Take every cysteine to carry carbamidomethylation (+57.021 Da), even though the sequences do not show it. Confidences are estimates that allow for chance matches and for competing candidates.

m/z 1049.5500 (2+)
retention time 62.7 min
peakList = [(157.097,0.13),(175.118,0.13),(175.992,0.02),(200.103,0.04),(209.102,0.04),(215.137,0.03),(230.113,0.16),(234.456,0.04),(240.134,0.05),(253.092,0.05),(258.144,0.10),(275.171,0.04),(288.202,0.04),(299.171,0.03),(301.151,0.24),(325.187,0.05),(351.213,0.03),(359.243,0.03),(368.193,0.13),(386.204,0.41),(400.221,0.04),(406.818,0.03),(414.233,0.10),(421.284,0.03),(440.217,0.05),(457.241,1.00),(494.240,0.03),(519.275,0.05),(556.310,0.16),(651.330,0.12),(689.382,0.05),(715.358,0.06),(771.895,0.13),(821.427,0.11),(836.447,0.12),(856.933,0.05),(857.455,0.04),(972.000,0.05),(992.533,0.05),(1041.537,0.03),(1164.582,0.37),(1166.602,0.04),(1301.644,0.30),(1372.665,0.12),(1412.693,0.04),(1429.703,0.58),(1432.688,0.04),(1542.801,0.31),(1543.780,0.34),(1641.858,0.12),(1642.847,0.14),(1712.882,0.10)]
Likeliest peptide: [Carbamyl]-ITQAVLGAHDGGVFGLCALR 99%
Formula: C91H148N28O27S
Monoisotopic mass: 2097.0789 Da
Precursor error: +3.1 ppm
Peaks accounted for:
* 157.097 = b1
* 175.118 = y1
* 200.103 = int QA
* 209.102 = int AH
* 230.113 = int TQ
* 240.134 = b2-H2O
* 253.092 = int HD
* 258.144 = b2
* 288.202 = y2
* 299.171 = int QAV
* 301.151 = int TQA
* 359.243 = y3
* 368.193 = b3-H2O
* 386.204 = b3
* 400.221 = int TQAV
* 440.217 = b4-NH3
* 457.241 = b4
* 519.275 = y4
* 556.310 = b5
* 651.330 = y12^2
* 689.382 = y6
* 715.358 = y14^2
* 771.895 = y15^2
* 821.427 = y16^2
* 836.447 = y7
* 992.533 = y9
* 1164.582 = y11
* 1301.644 = y12
* 1372.665 = y13
* 1412.693 = y14-NH3
* 1429.703 = y14
* 1542.801 = y15
* 1641.858 = y16
* 1712.882 = y17

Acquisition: The sample was taken from Homo sapiens. Digest: trypsin. Peptide fragmentation: HCD.